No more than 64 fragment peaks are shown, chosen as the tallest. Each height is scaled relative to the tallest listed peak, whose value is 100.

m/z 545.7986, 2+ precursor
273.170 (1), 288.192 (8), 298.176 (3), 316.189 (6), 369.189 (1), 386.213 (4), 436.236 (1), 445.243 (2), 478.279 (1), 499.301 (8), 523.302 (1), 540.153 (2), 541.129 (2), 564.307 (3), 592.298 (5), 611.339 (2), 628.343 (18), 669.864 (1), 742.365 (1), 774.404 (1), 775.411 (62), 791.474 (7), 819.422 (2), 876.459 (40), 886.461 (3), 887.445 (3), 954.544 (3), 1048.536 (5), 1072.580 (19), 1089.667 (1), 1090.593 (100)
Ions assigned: 386.21 y3 +NPR; 499.30 y4 +I; 628.34 y5 +E; 775.41 y6 +F; 876.46 y7 +T; 316.19 b2 +K(hib)T; 592.30 b4 +FE; 819.42 b6 +IN; 369.19 y3-NH3; 298.18 b2-H2O; 445.24 b3-H2O; 288.19 a2; 564.31 a4; 1090.59 parent
Leading candidate: K(hib)TFEINPR, 0.90
PTMs: hydroxyisobutyrylation on K1; Precursor mass error: +0.7 ppm; Cleavages seen: 6 of 7; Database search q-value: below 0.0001; Protein's organism: Mus musculus; Precursor neutral mass: 1089.583 Da

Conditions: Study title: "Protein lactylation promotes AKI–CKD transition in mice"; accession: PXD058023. In terms of species, the sample is from Mus musculus. Kidney tissue ground in liquid nitrogen and lysed in 8 M urea with deacetylase inhibitors (NAM, TSA). Proteins reduced with DTT, alkylated with iodoacetamide and digested with trypsin. Lactyl-lysine peptides enriched, analysed by LC-MS/MS on a timsTOF Pro. Experimental condition: material: kidney. Digested with trypsin. The spectra were recorded on timsTOF Pro. The peak lists were processed by MaxQuant, which moves fragments of known charge to their 1+ m/z.